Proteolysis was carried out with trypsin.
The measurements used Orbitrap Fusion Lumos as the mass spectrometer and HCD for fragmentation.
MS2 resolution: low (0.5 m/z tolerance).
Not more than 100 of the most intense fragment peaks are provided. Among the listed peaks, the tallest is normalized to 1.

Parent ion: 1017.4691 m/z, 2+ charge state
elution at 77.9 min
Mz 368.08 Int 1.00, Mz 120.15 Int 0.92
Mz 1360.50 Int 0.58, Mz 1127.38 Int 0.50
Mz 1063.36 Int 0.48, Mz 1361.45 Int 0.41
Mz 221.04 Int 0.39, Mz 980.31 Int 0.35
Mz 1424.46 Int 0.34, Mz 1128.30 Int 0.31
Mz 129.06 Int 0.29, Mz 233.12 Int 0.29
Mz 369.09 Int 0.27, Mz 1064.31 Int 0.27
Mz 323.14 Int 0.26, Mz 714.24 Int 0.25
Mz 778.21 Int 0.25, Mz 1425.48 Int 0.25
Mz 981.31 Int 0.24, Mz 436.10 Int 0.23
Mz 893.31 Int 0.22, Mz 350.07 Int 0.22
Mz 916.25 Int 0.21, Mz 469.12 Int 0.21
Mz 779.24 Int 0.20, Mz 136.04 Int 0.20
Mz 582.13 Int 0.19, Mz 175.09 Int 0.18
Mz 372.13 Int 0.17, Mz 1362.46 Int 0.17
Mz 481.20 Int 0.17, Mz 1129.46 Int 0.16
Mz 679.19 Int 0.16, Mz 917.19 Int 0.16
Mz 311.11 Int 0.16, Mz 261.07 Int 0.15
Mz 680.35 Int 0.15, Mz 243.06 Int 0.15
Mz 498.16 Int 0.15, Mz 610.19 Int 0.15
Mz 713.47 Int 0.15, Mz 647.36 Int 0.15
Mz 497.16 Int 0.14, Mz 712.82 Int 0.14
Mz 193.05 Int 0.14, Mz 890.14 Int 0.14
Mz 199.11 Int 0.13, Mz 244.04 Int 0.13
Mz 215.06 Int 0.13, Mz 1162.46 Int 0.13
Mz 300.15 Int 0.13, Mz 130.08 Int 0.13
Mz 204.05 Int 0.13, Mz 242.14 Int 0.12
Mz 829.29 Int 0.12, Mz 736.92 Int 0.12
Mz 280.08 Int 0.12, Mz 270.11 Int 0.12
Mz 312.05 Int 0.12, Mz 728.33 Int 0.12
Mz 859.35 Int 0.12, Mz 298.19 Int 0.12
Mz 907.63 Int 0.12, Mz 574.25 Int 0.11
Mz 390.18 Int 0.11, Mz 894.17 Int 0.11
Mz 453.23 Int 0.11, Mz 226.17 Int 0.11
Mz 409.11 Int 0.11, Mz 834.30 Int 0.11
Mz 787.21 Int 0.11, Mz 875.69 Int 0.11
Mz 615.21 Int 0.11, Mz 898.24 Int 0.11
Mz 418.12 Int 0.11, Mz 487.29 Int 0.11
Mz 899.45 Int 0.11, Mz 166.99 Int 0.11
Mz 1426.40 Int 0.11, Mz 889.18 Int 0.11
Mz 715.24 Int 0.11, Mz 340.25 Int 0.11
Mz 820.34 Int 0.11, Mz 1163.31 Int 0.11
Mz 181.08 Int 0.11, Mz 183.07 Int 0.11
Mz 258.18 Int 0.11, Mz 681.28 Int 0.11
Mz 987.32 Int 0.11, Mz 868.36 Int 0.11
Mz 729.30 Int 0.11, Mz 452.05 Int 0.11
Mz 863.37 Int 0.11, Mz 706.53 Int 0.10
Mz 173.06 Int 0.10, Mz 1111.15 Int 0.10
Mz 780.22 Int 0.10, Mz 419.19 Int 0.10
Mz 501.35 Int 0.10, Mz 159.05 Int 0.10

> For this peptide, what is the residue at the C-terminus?
Arginine, i.e. R.

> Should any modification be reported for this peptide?
Yes, namely oxidation on M16.

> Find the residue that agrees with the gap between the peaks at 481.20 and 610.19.
A residue mass of 129.04, that of glutamate (E), matches the observed gap of 128.99.

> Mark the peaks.
y1+ +R 175.09
y3+ +NM(ox) 436.10
y5+ +QD 679.19
y6+ +V 778.21
y7+ +D 893.31
y8+ +S 980.31
y9+ +F 1127.38
y12+ +PTV 1424.46
y12++ 712.82
b2+ +GY 221.04
b3+ +F 368.08
b4+ +I 481.20
b5+ +E 610.19
y3-H2O+ 418.12
b3-H2O+ 350.07
a2+ 193.05
a4+ 453.23
a5+ 582.13
Imm-F 120.15
Imm-Y 136.04
b3+ 13C 369.09
y7+ 13C 894.17
y8+ 13C 981.31
y9+ 13C 1128.30
y12+ 13C 1425.48

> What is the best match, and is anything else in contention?
GYFIEPTVFSDVQDNM(ox)R
How sure: confident

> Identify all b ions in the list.
b2, b3, b4 and b5.